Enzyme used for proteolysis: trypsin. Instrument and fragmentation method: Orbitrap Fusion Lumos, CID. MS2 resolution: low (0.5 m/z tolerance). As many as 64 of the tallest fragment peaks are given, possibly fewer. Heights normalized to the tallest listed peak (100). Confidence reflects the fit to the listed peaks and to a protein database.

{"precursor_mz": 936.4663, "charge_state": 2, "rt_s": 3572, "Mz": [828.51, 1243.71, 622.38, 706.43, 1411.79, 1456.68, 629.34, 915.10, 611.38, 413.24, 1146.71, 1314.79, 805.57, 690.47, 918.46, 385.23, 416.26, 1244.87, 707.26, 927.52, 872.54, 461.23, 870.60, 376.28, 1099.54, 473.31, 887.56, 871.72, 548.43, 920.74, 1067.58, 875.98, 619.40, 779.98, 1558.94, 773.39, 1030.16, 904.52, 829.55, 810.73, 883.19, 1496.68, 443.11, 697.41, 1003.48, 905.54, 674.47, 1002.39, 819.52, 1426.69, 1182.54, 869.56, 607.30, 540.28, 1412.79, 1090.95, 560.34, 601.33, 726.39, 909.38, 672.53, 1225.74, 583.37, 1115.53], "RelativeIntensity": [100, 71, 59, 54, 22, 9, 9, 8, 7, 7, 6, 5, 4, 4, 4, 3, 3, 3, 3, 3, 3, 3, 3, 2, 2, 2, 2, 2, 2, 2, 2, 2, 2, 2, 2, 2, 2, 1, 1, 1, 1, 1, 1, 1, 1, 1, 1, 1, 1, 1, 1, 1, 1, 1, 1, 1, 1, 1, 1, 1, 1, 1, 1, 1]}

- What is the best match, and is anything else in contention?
  SEPFPAPPEDDAATAK[TMT6plex] (confidence 0.99)

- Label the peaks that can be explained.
  828.51 (y14++), 1243.71 (y10), 622.38 (y10++), 706.43 (y12++), 1411.79 (y12), 629.34 (b6), 611.38 (b6-H2O), 1146.71 (y9), 1314.79 (y11), 805.57 (y6), 690.47 (y5), 1244.87 (y10 isotope), 927.52 (prec-H2O++), 461.23 (b4), 376.28 (y1), 1412.79 (y12 isotope)

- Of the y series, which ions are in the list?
  y1, y5, y6, y9, y10, y11, y12 and y14.

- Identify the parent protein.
  Katanin p80 WD40 repeat-containing subunit B1 (KATNB1, Q9BVA0), residues 400 to 415.